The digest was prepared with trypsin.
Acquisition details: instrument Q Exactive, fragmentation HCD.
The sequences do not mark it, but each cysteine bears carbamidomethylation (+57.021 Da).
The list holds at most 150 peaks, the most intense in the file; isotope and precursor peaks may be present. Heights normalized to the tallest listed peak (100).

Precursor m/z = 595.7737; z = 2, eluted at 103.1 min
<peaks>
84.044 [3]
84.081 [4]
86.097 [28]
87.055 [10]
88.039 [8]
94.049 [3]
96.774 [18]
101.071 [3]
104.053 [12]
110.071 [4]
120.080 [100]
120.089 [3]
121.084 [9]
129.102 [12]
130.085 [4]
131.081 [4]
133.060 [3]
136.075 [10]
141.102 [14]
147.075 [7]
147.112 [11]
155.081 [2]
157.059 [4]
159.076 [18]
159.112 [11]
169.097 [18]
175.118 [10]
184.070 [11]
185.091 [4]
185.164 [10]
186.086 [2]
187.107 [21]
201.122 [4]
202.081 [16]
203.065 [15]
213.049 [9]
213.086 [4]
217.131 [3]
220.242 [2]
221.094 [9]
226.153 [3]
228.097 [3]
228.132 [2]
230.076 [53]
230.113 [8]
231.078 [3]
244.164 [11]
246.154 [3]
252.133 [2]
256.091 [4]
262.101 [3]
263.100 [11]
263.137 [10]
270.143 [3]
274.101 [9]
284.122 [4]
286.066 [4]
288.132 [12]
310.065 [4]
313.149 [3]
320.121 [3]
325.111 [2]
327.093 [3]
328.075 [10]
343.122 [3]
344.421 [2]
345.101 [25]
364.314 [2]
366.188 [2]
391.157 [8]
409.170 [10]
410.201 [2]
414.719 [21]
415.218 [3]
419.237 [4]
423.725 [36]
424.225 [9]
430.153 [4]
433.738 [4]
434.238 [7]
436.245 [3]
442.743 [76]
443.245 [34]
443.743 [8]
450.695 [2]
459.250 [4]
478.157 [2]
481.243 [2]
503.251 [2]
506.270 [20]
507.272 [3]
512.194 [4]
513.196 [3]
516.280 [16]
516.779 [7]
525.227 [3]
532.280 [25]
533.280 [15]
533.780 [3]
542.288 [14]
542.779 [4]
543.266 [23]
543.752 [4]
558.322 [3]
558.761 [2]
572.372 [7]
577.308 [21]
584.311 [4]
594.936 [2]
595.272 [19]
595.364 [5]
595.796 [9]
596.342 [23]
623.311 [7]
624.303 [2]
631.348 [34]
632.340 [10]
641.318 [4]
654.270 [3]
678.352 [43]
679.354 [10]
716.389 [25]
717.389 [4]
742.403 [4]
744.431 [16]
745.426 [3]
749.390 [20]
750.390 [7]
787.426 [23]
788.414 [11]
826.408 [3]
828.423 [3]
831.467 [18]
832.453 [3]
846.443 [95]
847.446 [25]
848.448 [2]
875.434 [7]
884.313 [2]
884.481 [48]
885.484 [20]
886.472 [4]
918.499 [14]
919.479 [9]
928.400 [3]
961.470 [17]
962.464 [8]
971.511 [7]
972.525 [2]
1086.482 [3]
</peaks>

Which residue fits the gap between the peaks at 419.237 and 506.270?
Observed 87.033, residue mass 87.032, matched to serine (S).

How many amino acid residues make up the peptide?
Residue count: 11.

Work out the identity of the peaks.
87.055 [a1] | 88.039 [imm D] | 120.080 [imm F] | 121.084 [imm F isotope] | 202.081 [a2] | 213.049 [b2-NH3] | 230.076 [b2] | 231.078 [b2 isotope] | 252.133 [internal PAT-H2O] | 263.137 [y2] | 270.143 [internal PAT] | 284.122 [internal DPA] | 327.093 [b3-H2O] | 328.075 [b3-NH3] | 345.101 [b3] | 414.719 [y8-H2O^2] | 415.218 [y8-H2O^2 isotope] | 419.237 [y3] | 423.725 [y8^2] | 424.225 [y8^2 isotope] | 481.243 [y9^2] | 506.270 [y4] | 507.272 [y4 isotope] | 577.308 [y5] | 584.311 [internal PATASR] | 678.352 [y6] | 679.354 [y6 isotope] | 749.390 [y7] | 750.390 [y7 isotope] | 828.423 [y8-H2O] | 846.443 [y8] | 847.446 [y8 isotope] | 848.448 [y8 2nd isotope] | 928.400 [b9] | 961.470 [y9]

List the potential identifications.
- NDDPATASRPF, 99%

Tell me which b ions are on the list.
b2, b3 and b9.

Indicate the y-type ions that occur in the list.
y2, y3, y4, y5, y6, y7, y8 and y9.

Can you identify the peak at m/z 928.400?
The ion b9 gives the peak at m/z 928.400; it corresponds to the first 9 residues (NDDPATASR), charge 1+.